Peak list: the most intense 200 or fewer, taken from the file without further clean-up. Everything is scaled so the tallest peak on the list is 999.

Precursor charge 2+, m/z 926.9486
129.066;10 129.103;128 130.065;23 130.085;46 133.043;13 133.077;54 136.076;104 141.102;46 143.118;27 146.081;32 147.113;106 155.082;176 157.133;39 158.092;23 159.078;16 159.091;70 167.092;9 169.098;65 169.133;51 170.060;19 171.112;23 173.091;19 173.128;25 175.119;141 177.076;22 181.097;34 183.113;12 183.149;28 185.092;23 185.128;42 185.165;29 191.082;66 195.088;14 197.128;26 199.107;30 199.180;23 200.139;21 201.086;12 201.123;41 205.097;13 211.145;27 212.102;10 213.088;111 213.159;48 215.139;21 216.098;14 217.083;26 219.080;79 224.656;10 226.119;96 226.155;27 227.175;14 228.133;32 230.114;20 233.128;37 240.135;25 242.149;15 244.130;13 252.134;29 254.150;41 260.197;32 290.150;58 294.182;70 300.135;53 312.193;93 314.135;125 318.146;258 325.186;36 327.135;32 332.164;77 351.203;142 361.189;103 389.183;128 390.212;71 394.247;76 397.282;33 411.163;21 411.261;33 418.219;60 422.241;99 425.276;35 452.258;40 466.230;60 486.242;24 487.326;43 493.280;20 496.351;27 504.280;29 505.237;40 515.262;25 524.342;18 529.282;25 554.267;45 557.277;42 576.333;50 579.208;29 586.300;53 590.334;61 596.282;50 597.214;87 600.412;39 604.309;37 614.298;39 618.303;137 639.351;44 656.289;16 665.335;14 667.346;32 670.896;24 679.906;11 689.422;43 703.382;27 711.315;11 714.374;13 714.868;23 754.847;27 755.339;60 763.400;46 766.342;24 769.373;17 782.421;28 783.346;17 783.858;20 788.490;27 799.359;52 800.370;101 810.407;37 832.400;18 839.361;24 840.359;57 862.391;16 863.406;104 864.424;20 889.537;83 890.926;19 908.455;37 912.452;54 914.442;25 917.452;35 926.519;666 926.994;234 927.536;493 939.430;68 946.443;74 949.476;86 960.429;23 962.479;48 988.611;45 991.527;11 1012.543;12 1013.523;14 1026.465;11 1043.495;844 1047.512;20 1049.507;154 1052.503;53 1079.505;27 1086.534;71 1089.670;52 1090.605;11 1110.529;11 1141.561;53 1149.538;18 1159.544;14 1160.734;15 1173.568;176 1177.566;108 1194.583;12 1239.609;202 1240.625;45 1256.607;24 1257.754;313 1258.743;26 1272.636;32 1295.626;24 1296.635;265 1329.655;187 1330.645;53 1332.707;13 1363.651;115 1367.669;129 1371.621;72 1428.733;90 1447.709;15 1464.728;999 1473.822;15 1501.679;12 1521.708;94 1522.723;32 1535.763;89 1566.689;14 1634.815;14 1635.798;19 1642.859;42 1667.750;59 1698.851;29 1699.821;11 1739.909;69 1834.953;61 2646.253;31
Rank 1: GPYAPAGPVPGGVDAEGWR, probability 0.99
Molecular formula: C84H121N23O25
Calculated monoisotopic mass: 1851.8904 Da
Precursor error: -4.2 ppm
Intensity explained: 39%
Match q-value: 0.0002
Protein match: D-alanyl-D-alanine carboxypeptidase (SRIMR7_19490, A0ABY3Z301)
Protein positions: 467-485
Species: Streptomyces rimosus
Order not shown by the fragments: G1-P2, P8-V9, V13-D14, A15-E16, G17-W18
Peaks accounted for:
129.066	int AG
136.076	Y immonium
141.102	int AP-CO
155.082	b2
158.092	y1-NH3
159.091	W immonium
169.098	int AP
169.133	int PV-CO
173.091	int AE-CO
175.119	y1
197.128	int PV
201.086	int AE
212.102	int PGG
226.119	int PAG
240.135	int APA
254.150	int GPV
290.150	a3
294.182	int PVP
300.135	b3-H2O
318.146	b3
325.186	int AGPV
332.164	int PYA
351.203	int GPVP
361.189	a4
389.183	b4
418.219	y3
422.241	int PAGPV
486.242	b5
529.282	a6
557.277	b6
586.300	a7
596.282	b7-H2O
614.298	b7
618.303	y5
782.421	a9
810.407	b9
832.400	y7
946.443	y9
1026.465	y10-NH3
1043.495	y10
1239.609	y12
1296.635	y13
1367.669	y14
1447.709	y15-NH3
1464.728	y15
1535.763	y16

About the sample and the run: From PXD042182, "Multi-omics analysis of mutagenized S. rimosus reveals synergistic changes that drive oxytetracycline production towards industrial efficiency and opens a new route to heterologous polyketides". Source species: Streptomyces rimosus subsp. rimosus. Recorded for this sample: material: cells. The digestion used trypsin. Instrument for these spectra: Q Exactive HF. Where isotope peaks gave a fragment's charge, it was converted to its singly charged m/z.